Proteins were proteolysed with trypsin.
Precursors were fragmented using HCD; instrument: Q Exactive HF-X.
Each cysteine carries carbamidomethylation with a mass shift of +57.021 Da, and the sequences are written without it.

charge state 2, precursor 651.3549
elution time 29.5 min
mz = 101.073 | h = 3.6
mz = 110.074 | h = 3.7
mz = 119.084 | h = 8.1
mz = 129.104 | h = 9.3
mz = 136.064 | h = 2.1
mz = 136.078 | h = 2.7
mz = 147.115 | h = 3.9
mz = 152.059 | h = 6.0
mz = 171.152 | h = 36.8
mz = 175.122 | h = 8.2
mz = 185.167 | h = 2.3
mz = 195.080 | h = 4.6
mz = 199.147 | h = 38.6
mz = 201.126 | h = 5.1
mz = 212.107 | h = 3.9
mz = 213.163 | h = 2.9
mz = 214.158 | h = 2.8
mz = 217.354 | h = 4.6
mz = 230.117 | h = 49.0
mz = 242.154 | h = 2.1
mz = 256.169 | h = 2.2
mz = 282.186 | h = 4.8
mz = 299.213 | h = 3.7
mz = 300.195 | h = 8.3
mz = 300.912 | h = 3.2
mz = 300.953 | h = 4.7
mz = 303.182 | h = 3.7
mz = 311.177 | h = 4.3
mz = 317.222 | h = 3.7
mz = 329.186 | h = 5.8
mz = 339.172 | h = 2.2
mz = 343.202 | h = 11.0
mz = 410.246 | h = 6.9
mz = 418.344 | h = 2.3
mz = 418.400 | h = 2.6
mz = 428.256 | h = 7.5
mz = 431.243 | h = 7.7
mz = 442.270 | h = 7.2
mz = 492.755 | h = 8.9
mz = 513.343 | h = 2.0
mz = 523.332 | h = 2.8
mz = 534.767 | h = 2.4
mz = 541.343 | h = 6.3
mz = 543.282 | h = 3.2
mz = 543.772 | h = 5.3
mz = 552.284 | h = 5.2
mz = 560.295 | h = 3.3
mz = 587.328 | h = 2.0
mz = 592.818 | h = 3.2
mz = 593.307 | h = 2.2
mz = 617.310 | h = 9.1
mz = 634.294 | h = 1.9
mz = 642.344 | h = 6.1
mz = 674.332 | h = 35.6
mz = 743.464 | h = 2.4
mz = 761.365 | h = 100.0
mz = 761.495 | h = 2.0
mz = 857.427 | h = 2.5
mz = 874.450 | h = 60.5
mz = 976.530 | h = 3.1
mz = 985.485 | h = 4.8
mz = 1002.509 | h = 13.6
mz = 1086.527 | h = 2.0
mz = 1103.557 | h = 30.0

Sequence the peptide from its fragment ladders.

The precursor ion at m/z 651.3549 carries charge 2+, so its neutral mass is 1300.695 Da.

y series, C-terminal residue first, counted from water plus a proton (19.018):
y1 175.122: +156.104 = R
y2 303.182: +128.060 = Q
y3 431.243: +128.061 = Q
y? 617.310: +186.067 = a gap that could be W, or A + D, or E + G
y? 674.332: +57.022 = G
y? 761.365: +87.033 = S
y? 874.450: +113.085 = L/I
y? 1002.509: +128.059 = Q
y? 1103.557: +101.048 = T
The whole peptide (MH+) lies 198.15 above the last y ion, matching perhaps V + V

In the b series, reading runs from the N-terminus and begins at a proton (1.007):
b2 199.147: +198.140 = perhaps V + V
b3 300.195: +101.048 = T
b4 428.256: +128.061 = Q
b5 541.343: +113.087 = L/I

Reading, N- to C-terminus: (198.140 Da)TQLSG(186.067 Da)QQR (unresolved stretches are given as masses). I and L are not distinguished.

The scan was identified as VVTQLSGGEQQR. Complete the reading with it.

- VV: calculated 198.137, observed 198.140
- GE: calculated 186.064, observed 186.067
The peptide's calculated mass is 1300.674 Da.

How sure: very strong, 99%
Ions assigned: 101.073 Q immonium, 171.152 a2+, 175.122 y1+, 199.147 b2+, 201.126 internal-VT, 212.107 internal-TQ-H2O, 214.158 internal-QL-CO, 230.117 internal-TQ, 242.154 internal-QL, 282.186 b3-H2O+, 300.195 b3+, 303.182 y2+, 311.177 internal-VTQ-H2O, 329.186 internal-VTQ, 343.202 internal-TQL, 410.246 b4-H2O+, 428.256 b4+, 431.243 y3+, 442.270 internal-VTQL, 492.755 y9-H2O++, 513.343 a5+, 523.332 b5-H2O+, 541.343 b5+, 543.282 y10-H2O++, 543.772 y10-NH3++, 552.284 y10++, 592.818 y11-H2O++, 593.307 y11-NH3++, 617.310 y5+, 642.344 parent-H2O++, 674.332 y6+, 761.365 y7+, 857.427 y8-NH3+, 874.450 y8+, 985.485 y9-NH3+, 1002.509 y9+, 1086.527 y10-NH3+, 1103.557 y10+